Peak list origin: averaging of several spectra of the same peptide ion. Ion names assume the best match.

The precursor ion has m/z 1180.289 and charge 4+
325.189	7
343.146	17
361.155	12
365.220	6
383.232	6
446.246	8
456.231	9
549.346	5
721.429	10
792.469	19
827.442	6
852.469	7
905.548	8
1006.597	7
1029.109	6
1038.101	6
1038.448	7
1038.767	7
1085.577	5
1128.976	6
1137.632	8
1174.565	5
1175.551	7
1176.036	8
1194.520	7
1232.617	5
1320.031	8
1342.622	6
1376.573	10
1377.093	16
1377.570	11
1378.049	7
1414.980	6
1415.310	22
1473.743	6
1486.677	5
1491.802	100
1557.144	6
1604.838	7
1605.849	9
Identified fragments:
325.189 → b4-H2O
343.146 → ISC[+57.0215]-H2O internal
361.155 → ISC[+57.0215] internal
365.220 → y3
549.346 → y5
721.429 → y7
792.469 → y8
905.548 → y9
1006.597 → y10
1038.767 → b27(3+)
1137.632 → y11
1176.036 → p-NH3(4+)
1194.520 → b32(3+)
1491.802 → y15
Proposed peptides:
* GATIC[+57.0215]WGDDYISC[+57.0215]TRGELN[+0.9840]AIDM[+15.9949]DMNHIPDAAMTIATAALFAK (confidence 20%)
* GATIC[+57.0215]WGDDYISC[+57.0215]TRGELN[+0.9840]AIDMDM[+15.9949]NHIPDAAMTIATAALFAK (confidence 20%)
* GATIC[+57.0215]WGDDYISC[+57.0215]TRGELNAIDM[+15.9949]DMN[+0.9840]HIPDAAMTIATAALFAK (confidence 20%)
* something unlisted (confidence 40%)

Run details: Sample source (organism): Escherichia coli. Fragmentation: HCD.